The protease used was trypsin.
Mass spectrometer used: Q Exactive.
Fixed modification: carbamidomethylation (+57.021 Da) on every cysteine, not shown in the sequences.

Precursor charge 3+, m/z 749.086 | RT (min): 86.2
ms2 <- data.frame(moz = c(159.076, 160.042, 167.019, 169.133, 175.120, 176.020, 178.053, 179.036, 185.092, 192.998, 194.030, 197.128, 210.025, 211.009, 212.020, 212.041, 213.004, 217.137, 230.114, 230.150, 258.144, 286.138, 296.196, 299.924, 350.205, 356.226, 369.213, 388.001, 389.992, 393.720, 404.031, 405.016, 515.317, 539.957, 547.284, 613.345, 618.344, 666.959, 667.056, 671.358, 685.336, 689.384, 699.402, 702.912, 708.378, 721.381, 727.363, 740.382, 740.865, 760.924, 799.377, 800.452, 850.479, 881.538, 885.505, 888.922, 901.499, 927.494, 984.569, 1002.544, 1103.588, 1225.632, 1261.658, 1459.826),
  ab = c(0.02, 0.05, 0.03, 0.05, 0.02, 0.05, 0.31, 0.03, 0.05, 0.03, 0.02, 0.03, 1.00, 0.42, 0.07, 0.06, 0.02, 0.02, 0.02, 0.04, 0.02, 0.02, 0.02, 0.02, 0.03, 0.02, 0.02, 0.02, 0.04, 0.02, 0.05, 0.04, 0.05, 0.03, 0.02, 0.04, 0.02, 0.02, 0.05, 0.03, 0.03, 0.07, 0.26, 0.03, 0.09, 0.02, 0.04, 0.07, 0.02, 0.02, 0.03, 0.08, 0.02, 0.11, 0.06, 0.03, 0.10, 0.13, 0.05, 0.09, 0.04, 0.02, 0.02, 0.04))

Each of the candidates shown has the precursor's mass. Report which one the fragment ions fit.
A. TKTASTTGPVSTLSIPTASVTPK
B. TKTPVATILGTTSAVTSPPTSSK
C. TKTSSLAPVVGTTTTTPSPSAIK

Answer: C

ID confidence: very likely
Labelled peaks: {"699.40": "y7", "901.50": "y9", "1002.54": "y10", "800.45": "y8", "689.38": "b7", "885.51": "b9", "515.32": "y5", "984.57": "b10", "1103.59": "y11", "230.15": "b2", "613.35": "b13-H2O(2+)", "350.21": "y7(2+)", "1261.66": "y13", "286.14": "internal TPS", "369.21": "internal SLAP", "258.14": "internal VGT", "618.34": "b6", "393.72": "b8(2+)", "296.20": "internal PVV"}